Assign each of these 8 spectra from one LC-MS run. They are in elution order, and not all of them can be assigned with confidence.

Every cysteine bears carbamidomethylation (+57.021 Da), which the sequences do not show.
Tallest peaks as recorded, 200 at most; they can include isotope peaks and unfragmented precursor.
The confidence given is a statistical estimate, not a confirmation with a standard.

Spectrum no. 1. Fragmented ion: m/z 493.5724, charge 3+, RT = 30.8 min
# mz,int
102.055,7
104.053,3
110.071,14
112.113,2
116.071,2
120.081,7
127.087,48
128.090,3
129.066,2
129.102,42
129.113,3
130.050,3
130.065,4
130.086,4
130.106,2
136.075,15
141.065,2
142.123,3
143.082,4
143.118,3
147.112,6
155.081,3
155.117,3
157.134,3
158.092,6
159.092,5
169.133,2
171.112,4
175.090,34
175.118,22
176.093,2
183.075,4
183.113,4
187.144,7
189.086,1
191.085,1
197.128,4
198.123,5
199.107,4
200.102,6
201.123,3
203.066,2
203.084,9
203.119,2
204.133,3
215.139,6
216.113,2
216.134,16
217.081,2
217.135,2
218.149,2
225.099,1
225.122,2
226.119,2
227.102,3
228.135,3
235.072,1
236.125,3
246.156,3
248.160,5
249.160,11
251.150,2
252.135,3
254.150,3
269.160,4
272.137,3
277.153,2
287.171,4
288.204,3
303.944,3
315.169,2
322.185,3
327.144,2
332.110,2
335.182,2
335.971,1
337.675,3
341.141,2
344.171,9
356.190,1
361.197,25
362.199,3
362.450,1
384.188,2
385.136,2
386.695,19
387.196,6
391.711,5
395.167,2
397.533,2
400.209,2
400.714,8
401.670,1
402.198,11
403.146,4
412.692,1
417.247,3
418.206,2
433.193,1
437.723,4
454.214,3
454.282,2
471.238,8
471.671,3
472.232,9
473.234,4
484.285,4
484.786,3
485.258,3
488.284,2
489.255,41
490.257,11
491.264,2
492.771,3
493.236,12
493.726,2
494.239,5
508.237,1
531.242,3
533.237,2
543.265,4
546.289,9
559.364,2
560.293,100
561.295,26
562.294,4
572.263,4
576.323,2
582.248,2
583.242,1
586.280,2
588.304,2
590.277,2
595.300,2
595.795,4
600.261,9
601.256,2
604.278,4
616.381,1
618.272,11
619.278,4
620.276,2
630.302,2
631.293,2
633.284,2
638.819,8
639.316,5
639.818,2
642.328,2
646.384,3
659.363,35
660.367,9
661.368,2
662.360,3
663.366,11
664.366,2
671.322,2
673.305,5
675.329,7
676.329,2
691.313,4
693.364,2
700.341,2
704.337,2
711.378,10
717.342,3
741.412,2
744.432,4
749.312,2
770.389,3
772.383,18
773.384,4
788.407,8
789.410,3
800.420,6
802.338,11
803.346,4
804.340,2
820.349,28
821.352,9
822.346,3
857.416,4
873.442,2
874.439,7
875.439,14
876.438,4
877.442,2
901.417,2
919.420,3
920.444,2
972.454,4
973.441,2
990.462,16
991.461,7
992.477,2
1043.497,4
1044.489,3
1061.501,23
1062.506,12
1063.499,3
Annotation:
- y1, 175.118
- y2, 361.197
- y4, 560.293
- y5, 659.363
- y6, 788.407
- y7, 875.439
- y9, 1061.501
- y10(2+), 595.300
- y11(2+), 638.819
- y12(2+), 704.337
- b2, 203.084
- b4, 418.206
- b5, 489.255
- b6, 604.278
- b7, 691.313
- b8, 820.349
- b9, 919.420
- b10, 990.462
- y1-17, 158.092
- y2-17, 344.171
- y3-17, 472.232
- y4-17, 543.265
- y4-17(2+), 272.137
- y5-17, 642.328
- y6-18, 770.389
- y7-18, 857.416
- y9-18, 1043.497
- y11-17(2+), 630.302
- b4-18, 400.209
- b5-18, 471.238
- b5-18(2+), 236.125
- b7-18, 673.305
- b8-18, 802.338
- b8-18(2+), 401.670
- b9-18, 901.417
- b10-18, 972.454
- b10-17, 973.441
- a2, 175.090
- VA-28 internal, 143.118
- VA internal, 171.112
- SE-28 internal, 189.086
- SK-18 internal, 198.123
- AQ internal, 200.102
- N[Deamidated]S internal, 203.066
- SK internal, 216.134
- SE internal, 217.081
- SKA-18 internal, 269.160
- SKA internal, 287.171
- KAN[Deamidated] internal, 315.169
- N[Deamidated]SE internal, 332.110
- SKAN[Deamidated] internal, 402.198
- AN[Deamidated]SE internal, 403.146
- Imm-E, 102.055
- Imm-M, 104.053
- Imm-R, 129.113
- Imm-W, 159.092
- a2 M+1, 176.093
- SK internal M+1, 217.135
- y2 M+1, 362.199
- y3-17 M+1, 473.234
- b5 M+1, 490.257
- b5 M+2, 491.264
- y4 M+1, 561.295
- y4 M+2, 562.294
- y11(2+) M+1, 639.316
- y11(2+) M+2, 639.818
- y5 M+1, 660.367
- y5 M+2, 661.368
- y6 M+1, 789.410
- b8-18 M+1, 803.346
- b8 M+1, 821.352
- y7 M+1, 876.438
- y7 M+2, 877.442
- b10 M+1, 991.461
- y9 M+1, 1062.506
Proposed peptide: AMSKAN[Deamidated]SEVAQWR
Reliability: 99%
Mods: deamidation on N6; Formula: C62H99N19O21S; Bonds covered: 12 of 12

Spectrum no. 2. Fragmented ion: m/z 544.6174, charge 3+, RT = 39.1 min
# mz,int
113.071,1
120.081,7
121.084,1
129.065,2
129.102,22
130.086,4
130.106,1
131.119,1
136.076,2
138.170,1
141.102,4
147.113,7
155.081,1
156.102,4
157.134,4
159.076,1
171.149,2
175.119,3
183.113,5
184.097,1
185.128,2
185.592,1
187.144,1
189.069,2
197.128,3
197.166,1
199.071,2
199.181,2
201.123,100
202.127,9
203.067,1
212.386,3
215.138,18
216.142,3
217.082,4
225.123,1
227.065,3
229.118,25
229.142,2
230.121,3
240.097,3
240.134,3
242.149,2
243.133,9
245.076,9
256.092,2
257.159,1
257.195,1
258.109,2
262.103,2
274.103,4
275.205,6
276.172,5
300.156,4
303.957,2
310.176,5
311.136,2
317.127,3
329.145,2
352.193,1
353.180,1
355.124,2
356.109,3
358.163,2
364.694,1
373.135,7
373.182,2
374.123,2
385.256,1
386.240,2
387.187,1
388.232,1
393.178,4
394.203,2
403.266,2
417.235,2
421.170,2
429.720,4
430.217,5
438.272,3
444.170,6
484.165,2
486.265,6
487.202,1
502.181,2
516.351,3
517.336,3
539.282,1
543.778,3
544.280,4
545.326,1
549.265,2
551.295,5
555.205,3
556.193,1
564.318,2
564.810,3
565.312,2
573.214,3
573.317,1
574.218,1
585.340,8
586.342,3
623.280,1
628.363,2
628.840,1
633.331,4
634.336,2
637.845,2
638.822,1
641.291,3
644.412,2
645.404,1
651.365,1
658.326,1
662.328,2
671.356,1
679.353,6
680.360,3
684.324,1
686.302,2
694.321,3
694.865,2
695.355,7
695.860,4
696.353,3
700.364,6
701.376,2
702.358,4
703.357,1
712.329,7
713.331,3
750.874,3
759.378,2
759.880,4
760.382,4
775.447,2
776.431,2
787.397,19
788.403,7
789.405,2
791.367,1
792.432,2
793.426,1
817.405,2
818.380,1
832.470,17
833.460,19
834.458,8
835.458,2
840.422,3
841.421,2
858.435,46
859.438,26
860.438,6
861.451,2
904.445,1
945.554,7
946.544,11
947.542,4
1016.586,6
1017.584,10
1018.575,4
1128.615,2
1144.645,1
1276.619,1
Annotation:
- y1, 147.113
- y2, 275.205
- y3, 403.266
- y4, 516.351
- y5, 645.404
- y6, 776.431
- y7, 833.460
- y7(2+), 417.235
- y8, 946.544
- y9, 1017.584
- y10(2+), 573.317
- y11(2+), 637.845
- y12(2+), 695.355
- y13(2+), 759.880
- b2, 243.133
- b3, 358.163
- b4, 487.202
- b6, 686.302
- y1-18, 129.102
- y1-17, 130.086
- y3-18, 385.256
- y3-17, 386.240
- y5-17, 628.363
- y10-17, 1128.615
- y10-17(2+), 564.810
- y11-18(2+), 628.840
- y13-18(2+), 750.874
- b2-18, 225.123
- a2, 215.138
- y1-18 M+1, 130.106
- a2 M+1, 216.142
- y10-17(2+) M+1, 565.312
- y12(2+) M+1, 695.860
- y13(2+) M+1, 760.382
- y7 M+1, 834.458
- y7 M+2, 835.458
- y8 M+1, 947.542
Proposed peptide: IEDEQALGMQ[Deamidated]LQKK
Reliability: 50%
Not ruled out: IEDEQALGMQLQ[Deamidated]KK (prob. 10%); IEDEQ[Deamidated]ALGMQLQKK (prob. 5%); something else (prob. 35%)
Localization is not certain.

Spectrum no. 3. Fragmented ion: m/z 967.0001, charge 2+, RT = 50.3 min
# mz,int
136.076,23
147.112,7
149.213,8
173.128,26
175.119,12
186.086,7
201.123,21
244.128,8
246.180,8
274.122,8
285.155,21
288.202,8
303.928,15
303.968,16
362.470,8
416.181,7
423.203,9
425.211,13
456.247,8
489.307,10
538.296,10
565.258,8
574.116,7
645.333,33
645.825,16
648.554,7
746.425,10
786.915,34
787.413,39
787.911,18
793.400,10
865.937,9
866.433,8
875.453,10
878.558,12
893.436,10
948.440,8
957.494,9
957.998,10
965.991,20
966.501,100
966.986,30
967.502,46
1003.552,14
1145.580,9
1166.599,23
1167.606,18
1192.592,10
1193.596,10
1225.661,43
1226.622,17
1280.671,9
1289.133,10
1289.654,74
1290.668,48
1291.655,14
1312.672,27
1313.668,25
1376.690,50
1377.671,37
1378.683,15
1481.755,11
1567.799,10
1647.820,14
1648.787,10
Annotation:
- y1, 147.112
- y2, 246.180
- y4, 489.307
- y6, 746.425
- y7, 875.453
- y8, 1003.552
- y9, 1166.599
- y13, 1567.799
- y14(2+), 865.937
- b2, 201.123
- y11-17, 1376.690
- a2, 173.128
- prec-17(2+), 957.494
- prec(2+), 965.991
- Imm-Y, 136.076
- y14(2+) M+1, 866.433
- prec-17(2+) M+1, 957.998
- prec(2+) M+1, 966.501
- y9 M+1, 1167.606
Proposed peptide: SLYSSNIYKEAWDKVK with an M+2 precursor
Reliability: 98%
Mods: none; Formula: C89H135N21O27; Bonds covered: 9 of 15; From protein: Nebulin (Neb, A0A571BF58)

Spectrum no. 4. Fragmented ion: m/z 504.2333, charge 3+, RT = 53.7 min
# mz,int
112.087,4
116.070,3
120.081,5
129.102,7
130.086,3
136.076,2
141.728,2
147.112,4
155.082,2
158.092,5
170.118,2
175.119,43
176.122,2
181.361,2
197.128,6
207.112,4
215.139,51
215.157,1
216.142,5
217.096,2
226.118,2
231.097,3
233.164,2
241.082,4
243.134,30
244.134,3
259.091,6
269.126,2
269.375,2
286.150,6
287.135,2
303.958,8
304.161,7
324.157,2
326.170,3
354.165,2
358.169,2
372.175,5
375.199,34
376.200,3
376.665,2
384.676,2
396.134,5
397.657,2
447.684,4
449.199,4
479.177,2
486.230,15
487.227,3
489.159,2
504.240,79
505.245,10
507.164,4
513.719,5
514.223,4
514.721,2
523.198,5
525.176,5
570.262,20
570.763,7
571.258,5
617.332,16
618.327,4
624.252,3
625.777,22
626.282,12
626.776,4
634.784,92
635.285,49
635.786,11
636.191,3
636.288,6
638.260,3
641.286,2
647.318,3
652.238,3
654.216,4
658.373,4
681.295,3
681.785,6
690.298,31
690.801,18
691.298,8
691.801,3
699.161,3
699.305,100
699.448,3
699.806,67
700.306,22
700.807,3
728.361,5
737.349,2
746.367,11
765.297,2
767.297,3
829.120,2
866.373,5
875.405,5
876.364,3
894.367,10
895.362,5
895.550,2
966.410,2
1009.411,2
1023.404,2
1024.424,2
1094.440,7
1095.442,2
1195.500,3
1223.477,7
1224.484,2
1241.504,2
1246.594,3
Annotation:
- y1, 175.119
- y2, 304.161
- y3, 375.199
- y5, 617.332
- y6(2+), 384.676
- y7(2+), 449.199
- y8(2+), 513.719
- y9(2+), 570.262
- y10(2+), 634.784
- y11(2+), 699.305
- b2, 243.134
- b3, 372.175
- b7, 894.367
- y1-17, 158.092
- y2-18, 286.150
- y2-17, 287.135
- y3-17, 358.169
- y4-18, 486.230
- y8-17, 1009.411
- y10-18(2+), 625.777
- y11-18(2+), 690.298
- b3-18, 354.165
- b7-18, 876.364
- a2, 215.139
- a7, 866.373
- EE-28 internal, 231.097
- EE-18 internal, 241.082
- EE internal, 259.091
- LEEE[Cation:Na] internal, 523.198
- Imm-R-17, 112.087
- y1 M+1, 176.122
- a2 M+1, 216.142
- y3 M+1, 376.200
- y8(2+) M+1, 514.223
- y8(2+) M+2, 514.721
- y9(2+) M+1, 570.763
- y10-18(2+) M+1, 626.282
- y10(2+) M+1, 635.285
- y10(2+) M+2, 635.786
- y10(2+) M+3, 636.288
- y11-18(2+) M+1, 690.801
- y11-18(2+) M+2, 691.298
- y11-18(2+) M+3, 691.801
- y11(2+) M+1, 699.806
- y11(2+) M+2, 700.306
- y11(2+) M+3, 700.807
Proposed peptide: IEELEEEIEAER with a sodium ion in place of a proton (+21.982 Da) (unlocalised)
Reliability: 45%
Not ruled out: IEELEEELEAER + a sodium ion in place of a proton (+21.982 Da) (site open) (prob. 45%)
These differ only by I and L, which have the same mass.

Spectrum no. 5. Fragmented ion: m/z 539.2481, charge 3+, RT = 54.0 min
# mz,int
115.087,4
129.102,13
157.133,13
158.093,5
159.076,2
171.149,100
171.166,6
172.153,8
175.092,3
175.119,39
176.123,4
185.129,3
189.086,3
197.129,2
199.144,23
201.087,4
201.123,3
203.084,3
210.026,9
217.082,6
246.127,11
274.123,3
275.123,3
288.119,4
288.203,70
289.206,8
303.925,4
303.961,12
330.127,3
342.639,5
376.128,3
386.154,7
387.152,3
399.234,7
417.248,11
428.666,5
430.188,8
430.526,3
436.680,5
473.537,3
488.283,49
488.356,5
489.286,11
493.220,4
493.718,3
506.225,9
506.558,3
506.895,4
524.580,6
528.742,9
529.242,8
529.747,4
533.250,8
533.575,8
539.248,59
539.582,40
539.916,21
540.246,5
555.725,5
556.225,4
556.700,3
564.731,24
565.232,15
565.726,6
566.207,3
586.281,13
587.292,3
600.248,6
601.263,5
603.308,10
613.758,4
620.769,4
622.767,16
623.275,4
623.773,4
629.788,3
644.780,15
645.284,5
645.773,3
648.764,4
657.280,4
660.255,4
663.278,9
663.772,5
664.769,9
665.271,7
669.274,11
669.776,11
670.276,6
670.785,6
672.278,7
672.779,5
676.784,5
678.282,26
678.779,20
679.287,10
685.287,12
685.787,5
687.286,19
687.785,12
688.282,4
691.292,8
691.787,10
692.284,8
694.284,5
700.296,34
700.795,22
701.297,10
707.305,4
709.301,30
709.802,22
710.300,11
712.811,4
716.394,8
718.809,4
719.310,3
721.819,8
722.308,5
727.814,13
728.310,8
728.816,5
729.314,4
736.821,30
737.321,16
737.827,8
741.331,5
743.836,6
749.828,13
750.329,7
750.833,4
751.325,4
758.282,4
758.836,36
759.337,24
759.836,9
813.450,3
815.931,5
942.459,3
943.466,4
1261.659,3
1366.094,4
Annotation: -
Proposed peptide: none found

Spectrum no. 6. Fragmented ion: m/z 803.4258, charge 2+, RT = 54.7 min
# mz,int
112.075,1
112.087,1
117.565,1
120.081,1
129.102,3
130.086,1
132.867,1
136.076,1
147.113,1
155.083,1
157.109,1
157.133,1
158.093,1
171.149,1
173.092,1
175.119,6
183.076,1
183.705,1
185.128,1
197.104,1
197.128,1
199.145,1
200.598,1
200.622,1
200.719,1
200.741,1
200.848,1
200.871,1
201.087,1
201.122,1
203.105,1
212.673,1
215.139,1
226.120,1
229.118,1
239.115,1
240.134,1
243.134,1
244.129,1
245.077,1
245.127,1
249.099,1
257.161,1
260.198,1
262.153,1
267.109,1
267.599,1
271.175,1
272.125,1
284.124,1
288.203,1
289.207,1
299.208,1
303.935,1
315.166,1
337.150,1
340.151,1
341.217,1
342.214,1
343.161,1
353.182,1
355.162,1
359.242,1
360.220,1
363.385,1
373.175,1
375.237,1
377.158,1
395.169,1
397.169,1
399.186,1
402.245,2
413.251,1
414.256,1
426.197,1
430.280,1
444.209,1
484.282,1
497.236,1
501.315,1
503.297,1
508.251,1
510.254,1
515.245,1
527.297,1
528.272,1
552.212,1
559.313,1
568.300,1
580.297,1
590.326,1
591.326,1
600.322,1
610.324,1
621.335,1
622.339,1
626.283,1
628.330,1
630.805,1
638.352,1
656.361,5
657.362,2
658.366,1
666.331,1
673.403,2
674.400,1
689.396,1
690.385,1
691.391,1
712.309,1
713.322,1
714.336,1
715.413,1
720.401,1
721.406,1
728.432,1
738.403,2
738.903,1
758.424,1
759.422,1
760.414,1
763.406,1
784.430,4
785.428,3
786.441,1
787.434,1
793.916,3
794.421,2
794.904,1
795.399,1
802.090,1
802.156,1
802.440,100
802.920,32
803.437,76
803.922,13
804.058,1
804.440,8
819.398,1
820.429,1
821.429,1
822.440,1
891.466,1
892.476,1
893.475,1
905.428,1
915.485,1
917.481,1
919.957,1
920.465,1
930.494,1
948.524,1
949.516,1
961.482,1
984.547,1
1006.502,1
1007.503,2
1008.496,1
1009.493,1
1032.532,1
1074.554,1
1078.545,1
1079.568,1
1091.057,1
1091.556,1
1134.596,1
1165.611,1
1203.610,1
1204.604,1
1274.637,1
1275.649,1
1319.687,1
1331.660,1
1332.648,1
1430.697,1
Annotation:
- y1, 175.119
- y4, 402.245
- y7, 715.413
- y9, 915.485
- y10, 1078.545
- y14(2+), 738.403
- b2, 201.087
- b5, 527.297
- b7, 819.398
- b9, 961.482
- b10, 1074.554
- b11, 1203.610
- b12(2+), 630.805
- b13, 1331.660
- b13(2+), 666.331
- y1-18, 157.109
- y1-17, 158.093
- y2-17, 257.161
- y12-17, 1274.637
- b2-18, 183.076
- b4-18, 353.182
- a2, 173.092
- prec-18(2+), 793.916
- prec(2+), 802.920
- EAA internal, 272.125
- Imm-R-17, 112.087
- Imm-Y, 136.076
- y14(2+) M+1, 738.903
- prec-18(2+) M+1, 794.421
- b11 M+1, 1204.604
- y12-17 M+1, 1275.649
Proposed peptide: EALGRYEAALEGAVR with an M+1 precursor
Reliability: 99%
Mods: none; Formula: C69H113N21O23; Bonds covered: 12 of 14; From protein: Smoothelin-like protein 2 (Smtnl2, Q8CI12)

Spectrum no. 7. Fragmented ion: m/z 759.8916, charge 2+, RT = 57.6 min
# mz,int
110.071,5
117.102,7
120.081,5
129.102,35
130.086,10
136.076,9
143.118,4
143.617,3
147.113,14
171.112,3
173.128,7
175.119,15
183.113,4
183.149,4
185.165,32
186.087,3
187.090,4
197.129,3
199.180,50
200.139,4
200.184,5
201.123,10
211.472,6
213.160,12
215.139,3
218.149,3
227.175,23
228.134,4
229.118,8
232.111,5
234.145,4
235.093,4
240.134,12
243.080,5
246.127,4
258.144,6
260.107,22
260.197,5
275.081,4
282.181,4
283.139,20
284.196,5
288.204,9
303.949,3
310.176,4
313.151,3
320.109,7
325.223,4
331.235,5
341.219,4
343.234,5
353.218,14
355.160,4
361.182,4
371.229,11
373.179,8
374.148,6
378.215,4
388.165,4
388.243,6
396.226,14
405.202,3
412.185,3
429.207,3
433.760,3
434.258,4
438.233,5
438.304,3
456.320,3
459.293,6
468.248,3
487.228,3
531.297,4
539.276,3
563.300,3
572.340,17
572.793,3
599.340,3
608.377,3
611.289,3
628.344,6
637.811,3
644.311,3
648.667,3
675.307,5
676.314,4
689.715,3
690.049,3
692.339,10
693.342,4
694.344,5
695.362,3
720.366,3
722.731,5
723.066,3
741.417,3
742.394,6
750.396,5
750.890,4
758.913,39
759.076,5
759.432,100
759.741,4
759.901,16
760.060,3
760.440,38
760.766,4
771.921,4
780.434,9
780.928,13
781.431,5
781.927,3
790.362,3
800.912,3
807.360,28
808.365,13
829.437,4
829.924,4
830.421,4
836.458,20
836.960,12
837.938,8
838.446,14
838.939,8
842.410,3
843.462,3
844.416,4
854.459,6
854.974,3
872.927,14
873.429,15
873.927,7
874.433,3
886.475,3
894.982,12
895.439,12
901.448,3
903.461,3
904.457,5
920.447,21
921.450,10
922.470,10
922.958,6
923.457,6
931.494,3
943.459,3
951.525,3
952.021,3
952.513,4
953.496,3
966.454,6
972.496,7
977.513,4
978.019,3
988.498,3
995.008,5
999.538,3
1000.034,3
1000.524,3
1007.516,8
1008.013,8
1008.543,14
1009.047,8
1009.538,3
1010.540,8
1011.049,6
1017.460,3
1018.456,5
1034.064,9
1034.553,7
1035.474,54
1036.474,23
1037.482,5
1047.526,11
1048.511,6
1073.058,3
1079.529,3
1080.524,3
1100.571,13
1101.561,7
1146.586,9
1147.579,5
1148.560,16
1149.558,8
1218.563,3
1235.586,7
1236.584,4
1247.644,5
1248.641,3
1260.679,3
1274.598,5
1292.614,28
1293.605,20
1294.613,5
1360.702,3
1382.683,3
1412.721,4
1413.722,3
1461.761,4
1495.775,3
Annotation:
- y1, 147.113
- y2, 310.176
- y3, 438.233
- y4, 539.276
- y5, 692.339
- y6, 807.360
- y7, 920.447
- y8, 1035.474
- y9, 1148.560
- y10, 1235.586
- y11, 1292.614
- b2, 227.175
- b3, 284.196
- b4, 371.229
- b6, 599.340
- y1-18, 129.102
- y1-17, 130.086
- y5-17, 675.307
- y8-18, 1017.460
- y8-17, 1018.456
- y10-17, 1218.563
- y11-18, 1274.598
- y11-18(2+), 637.811
- y12-18(2+), 694.344
- b4-18, 353.218
- a2, 199.180
- a4, 343.234
- LGS-18 internal, 240.134
- LGS internal, 258.144
- Imm-H, 110.071
- Imm-Y, 136.076
- a2 M+1, 200.184
- y5-17 M+1, 676.314
- y5 M+1, 693.342
- y6 M+1, 808.365
- y7 M+1, 921.450
- y8 M+1, 1036.474
- y8 M+2, 1037.482
- y9 M+1, 1149.558
- y10 M+1, 1236.584
Proposed peptide: LLGSIDIDH[Oxidation]TQYK
Reliability: 75%
Not ruled out: something else (prob. 25%)

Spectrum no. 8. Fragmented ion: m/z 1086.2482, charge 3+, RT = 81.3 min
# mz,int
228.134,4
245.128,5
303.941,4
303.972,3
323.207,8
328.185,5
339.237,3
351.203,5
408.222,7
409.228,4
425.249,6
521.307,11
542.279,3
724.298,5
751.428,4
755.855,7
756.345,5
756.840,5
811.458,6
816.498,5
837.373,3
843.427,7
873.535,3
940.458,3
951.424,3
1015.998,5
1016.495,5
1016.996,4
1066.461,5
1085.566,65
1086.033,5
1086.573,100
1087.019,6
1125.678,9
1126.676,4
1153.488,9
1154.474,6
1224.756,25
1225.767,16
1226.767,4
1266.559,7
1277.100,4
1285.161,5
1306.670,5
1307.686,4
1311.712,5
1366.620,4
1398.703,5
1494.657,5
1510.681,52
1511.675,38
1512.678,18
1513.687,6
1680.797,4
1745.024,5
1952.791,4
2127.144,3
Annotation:
- y6, 724.298
- y7, 837.373
- y8, 951.424
- y9, 1066.461
- y10, 1153.488
- y11, 1266.559
- y13, 1510.681
- y13(2+), 755.855
- y15, 1680.797
- y19(2+), 1015.998
- b10, 1125.678
- b11, 1224.756
- b16(2+), 816.498
- b17, 1745.024
- NL internal, 228.134
- PF internal, 245.128
- IVD internal, 328.185
- VPGP internal, 351.203
- PGPVG internal, 408.222
- PGPVGI internal, 521.307
- PGPVG internal M+1, 409.228
- y19(2+) M+1, 1016.495
- y19(2+) M+2, 1016.996
- b10 M+1, 1126.676
- b11 M+1, 1225.767
- b11 M+2, 1226.767
- y13 M+1, 1511.675
- y13 M+2, 1512.678
- y13 M+3, 1513.687
Proposed peptide: KKTIIVDVLDVPGPVGIPFLSDNLTNDSCK with an M+2 precursor
Reliability: 90%
Mods: only the fixed ones; Formula: C145H240N36O46S; Bonds covered: 11 of 29; From protein: Titin (Ttn, A2ASS6)

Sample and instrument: Sample source (organism): Mus musculus. The study examines brain proteome changes in a creatine transporter (Slc6a8) knockout mouse model of creatine transporter deficiency and the effect of intranasal dodecyl creatine ester treatment. Label-free proteomics was done on cortex, hippocampus, cerebellum, brain stem and muscle from wild-type, vehicle-treated knockout and treated knockout mice (8 per group). This run set holds vehicle-treated knockout and wild-type mice. Protein cleavage by trypsin. Acquired on Q Exactive HF with HCD.